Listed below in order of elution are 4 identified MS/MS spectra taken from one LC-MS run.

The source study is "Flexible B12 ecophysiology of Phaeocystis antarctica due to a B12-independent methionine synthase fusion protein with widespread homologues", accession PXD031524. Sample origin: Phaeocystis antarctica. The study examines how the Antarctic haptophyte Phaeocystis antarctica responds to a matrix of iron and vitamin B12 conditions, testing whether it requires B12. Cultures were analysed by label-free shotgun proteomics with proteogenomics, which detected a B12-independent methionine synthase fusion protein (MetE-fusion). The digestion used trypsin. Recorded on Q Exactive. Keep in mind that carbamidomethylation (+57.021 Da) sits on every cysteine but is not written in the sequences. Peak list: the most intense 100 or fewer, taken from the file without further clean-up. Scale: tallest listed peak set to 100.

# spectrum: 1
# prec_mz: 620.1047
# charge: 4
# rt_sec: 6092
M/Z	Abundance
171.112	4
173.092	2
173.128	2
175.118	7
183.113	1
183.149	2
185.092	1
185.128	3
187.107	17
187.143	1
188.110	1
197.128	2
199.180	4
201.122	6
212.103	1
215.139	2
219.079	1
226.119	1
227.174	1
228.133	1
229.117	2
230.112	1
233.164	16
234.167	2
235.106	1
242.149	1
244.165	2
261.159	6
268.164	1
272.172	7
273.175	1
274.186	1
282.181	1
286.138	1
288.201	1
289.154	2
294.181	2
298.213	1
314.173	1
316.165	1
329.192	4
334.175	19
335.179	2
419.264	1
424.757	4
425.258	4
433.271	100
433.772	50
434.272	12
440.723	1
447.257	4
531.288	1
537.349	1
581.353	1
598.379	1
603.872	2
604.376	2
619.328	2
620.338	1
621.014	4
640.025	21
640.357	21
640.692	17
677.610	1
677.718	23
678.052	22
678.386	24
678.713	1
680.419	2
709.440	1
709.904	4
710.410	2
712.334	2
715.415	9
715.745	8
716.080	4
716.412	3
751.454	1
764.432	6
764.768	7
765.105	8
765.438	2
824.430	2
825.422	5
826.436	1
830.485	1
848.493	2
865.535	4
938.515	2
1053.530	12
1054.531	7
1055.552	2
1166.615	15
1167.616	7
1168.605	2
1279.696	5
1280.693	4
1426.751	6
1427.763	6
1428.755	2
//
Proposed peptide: SVFIIGATNRPDIIDPAVLRPGR
Confidence: highly likely
Assigned peaks: 171.112 internal IG, 173.092 internal AT, 175.118 y1, 187.107 b2, 188.110 b2 M+1, 199.180 internal II-CO, 201.122 internal DI-CO, 212.103 internal GAT-H2O, 227.174 internal II, 229.117 internal DI, 230.112 internal GAT, 233.164 internal FI-CO, 234.167 internal FI-CO M+1, 242.149 internal IGA, 261.159 internal FI, 268.164 internal PAV, 316.165 b3-H2O, 329.192 y3, 334.175 b3, 335.179 b3 M+1, 419.264 a4, 424.757 y8-NH3++, 425.258 y8-NH3++ M+1, 433.271 y8++, 433.772 y8++ M+1, 434.272 y8++ M+2, 447.257 b4, 537.349 internal PAVLR, 581.353 y5-NH3, 598.379 y5, 603.872 y11++, 604.376 y11++ M+1, 640.025 y18+++, 640.357 y18+++ M+1, 640.692 y18+++ M+2, 677.718 y19+++, 678.052 y19+++ M+1, 678.386 y19+++ M+2, 680.419 y6-NH3, 709.904 y13++, 710.410 y13++ M+1, 715.415 y20+++, 715.745 y20+++ M+1, 716.080 y20+++ M+2, 716.412 y20+++ M+3, 751.454 y7-NH3, 764.432 y21+++, 764.768 y21+++ M+1, 765.105 y21+++ M+2, 765.438 y21+++ M+3, 865.535 y8

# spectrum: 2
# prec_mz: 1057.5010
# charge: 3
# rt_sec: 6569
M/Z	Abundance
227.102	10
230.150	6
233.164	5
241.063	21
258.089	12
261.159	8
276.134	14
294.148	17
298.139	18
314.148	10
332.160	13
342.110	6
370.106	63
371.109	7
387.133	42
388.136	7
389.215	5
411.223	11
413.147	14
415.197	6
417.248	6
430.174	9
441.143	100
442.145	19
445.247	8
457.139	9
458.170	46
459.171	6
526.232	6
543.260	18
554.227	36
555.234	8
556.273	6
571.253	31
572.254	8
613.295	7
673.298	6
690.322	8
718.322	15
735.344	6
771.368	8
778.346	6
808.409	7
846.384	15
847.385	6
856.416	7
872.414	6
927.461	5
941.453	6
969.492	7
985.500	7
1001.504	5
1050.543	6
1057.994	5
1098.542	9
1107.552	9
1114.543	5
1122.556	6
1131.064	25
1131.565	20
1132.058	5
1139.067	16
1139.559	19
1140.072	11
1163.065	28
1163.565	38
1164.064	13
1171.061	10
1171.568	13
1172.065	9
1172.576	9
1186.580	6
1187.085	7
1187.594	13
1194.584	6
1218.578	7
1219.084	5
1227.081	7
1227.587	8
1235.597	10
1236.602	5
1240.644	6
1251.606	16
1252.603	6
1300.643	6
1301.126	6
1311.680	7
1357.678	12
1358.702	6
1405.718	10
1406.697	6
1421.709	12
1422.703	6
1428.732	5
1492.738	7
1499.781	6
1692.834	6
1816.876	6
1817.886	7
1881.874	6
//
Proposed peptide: CPEALFQPSFLGMEAAGIHELTYNSIM[+15.9949]K
Confidence: almost certain
Source protein: Actin (PANT1444_LOCUS18605, A0A6T7U5C1); Position in protein: 258-285
Assigned peaks: 230.150 y2-CH4SO, 258.089 b2, 294.148 y2, 298.139 internal PEA, 314.148 internal PSF-H2O, 332.160 internal PSF, 387.133 b3, 388.136 b3 M+1, 389.215 internal LFQ, 411.223 internal PEAL, 430.174 a4, 445.247 internal PSFL, 458.170 b4, 459.171 b4 M+1, 543.260 a5, 571.253 b5, 572.254 b5 M+1, 690.322 a6, 718.322 b6, 771.368 y6, 846.384 b7, 847.385 b7 M+1, 872.414 y7, 985.500 y8, 1050.543 y9-CH4SO, 1114.543 y9, 1131.064 y21-CH4SO++, 1131.565 y21-CH4SO++ M+1, 1132.058 y21-CH4SO++ M+2, 1163.065 y21++, 1163.565 y21++ M+1, 1164.064 y21++ M+2, 1218.578 y22-NH3++, 1219.084 y22-NH3++ M+1, 1227.081 y22++, 1227.587 y22++ M+1, 1251.606 y10, 1252.603 y10 M+1, 1300.643 y23++, 1421.709 y12, 1422.703 y12 M+1, 1492.738 y13, 1499.781 y14-CH4SO, 1692.834 y15, 1816.876 y17-CH4SO, 1817.886 y17-CH4SO M+1

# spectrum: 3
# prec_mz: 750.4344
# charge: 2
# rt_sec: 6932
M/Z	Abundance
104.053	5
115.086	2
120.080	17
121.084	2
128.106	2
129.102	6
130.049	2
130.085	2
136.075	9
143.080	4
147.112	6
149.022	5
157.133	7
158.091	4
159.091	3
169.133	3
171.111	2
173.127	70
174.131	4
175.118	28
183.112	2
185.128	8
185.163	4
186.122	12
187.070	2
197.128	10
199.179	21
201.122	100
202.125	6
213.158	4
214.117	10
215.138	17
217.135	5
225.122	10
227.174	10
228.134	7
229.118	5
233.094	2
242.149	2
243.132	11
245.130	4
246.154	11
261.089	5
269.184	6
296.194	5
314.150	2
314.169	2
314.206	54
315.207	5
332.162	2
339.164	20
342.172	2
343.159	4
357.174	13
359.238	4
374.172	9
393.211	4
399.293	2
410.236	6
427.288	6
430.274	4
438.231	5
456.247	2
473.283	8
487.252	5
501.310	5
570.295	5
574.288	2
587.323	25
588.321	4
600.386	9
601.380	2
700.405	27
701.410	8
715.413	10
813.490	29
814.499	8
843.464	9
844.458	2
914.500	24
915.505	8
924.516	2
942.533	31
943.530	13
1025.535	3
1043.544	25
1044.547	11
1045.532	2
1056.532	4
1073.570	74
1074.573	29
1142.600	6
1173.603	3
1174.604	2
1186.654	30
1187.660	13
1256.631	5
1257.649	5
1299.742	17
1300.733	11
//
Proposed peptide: TVLIMELINNIAR
Confidence: almost certain
Source protein: ATP synthase subunit beta (atpB, G9FI98); Position in protein: 163-175
Assigned peaks: 104.053 imm. M, 157.133 internal IA-CO, 158.091 y1-NH3, 173.127 a2, 174.131 a2 M+1, 175.118 y1, 183.112 b2-H2O, 185.128 internal IA, 185.163 internal VL-CO, 199.179 internal LI-CO, 201.122 b2, 202.125 b2 M+1, 213.158 internal VL, 215.138 internal EL-CO, 217.135 internal IM-CO, 225.122 internal EL-H2O, 227.174 internal LI, 228.134 internal IN, 233.094 internal ME-CO, 243.132 internal EL, 245.130 internal IM, 246.154 y2, 261.089 internal ME, 296.194 b3-H2O, 314.206 b3, 315.207 b3 M+1, 342.172 internal INN, 359.238 y3, 374.172 internal IME, 399.293 a4, 427.288 b4, 473.283 y4, 487.252 internal LIME, 570.295 y5-NH3, 587.323 y5, 588.321 y5 M+1, 700.405 y6, 701.410 y6 M+1, 813.490 y7, 814.499 y7 M+1, 924.516 y8-H2O, 942.533 y8, 943.530 y8 M+1, 1073.570 y9, 1074.573 y9 M+1, 1186.654 y10, 1187.660 y10 M+1, 1299.742 y11

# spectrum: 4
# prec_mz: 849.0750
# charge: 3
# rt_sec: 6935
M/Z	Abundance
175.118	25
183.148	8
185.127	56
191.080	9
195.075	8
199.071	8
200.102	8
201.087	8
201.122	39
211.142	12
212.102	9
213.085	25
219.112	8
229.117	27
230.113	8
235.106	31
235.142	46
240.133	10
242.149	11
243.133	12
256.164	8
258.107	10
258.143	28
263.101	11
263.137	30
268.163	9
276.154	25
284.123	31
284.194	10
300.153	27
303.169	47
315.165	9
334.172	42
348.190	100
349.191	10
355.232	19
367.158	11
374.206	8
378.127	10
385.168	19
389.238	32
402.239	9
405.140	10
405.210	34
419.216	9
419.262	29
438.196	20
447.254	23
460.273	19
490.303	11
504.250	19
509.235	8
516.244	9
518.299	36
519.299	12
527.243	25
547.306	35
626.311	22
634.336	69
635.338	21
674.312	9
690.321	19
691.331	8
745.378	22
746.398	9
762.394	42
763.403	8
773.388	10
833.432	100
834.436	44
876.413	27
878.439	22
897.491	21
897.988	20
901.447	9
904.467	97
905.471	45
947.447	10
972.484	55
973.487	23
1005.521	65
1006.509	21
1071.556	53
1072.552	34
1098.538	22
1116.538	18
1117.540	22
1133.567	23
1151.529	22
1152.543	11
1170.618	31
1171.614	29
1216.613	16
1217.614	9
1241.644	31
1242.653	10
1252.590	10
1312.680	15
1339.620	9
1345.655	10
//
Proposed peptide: LAYVALDFDQEM[+15.9949]QTAAQSSALEK
Confidence: almost certain
Source protein: Actin (PANT1444_LOCUS18605, A0A6T7U5C1); Position in protein: 217-239
Assigned peaks: 185.127 b2, 258.143 y2-H2O, 276.154 y2, 284.194 internal VAL, 300.153 internal ALD, 334.172 internal AYV, 348.190 b3, 349.191 b3 M+1, 378.127 internal DFD, 389.238 y3, 405.140 internal QEM[+15.9949], 405.210 internal AYVA, 419.262 a4, 447.254 b4, 460.273 y4, 490.303 a5, 518.299 b5, 519.299 b5 M+1, 547.306 y5, 634.336 y6, 635.338 y6 M+1, 746.398 b7, 762.394 y7, 763.403 y7 M+1, 833.432 y8, 834.436 y8 M+1, 904.467 y9, 905.471 y9 M+1, 1005.521 y10, 1116.538 y11-NH3, 1117.540 y11-NH3 M+1, 1133.567 y11, 1216.613 y12-CH4SO, 1217.614 y12-CH4SO M+1, 1345.655 y13-CH4SO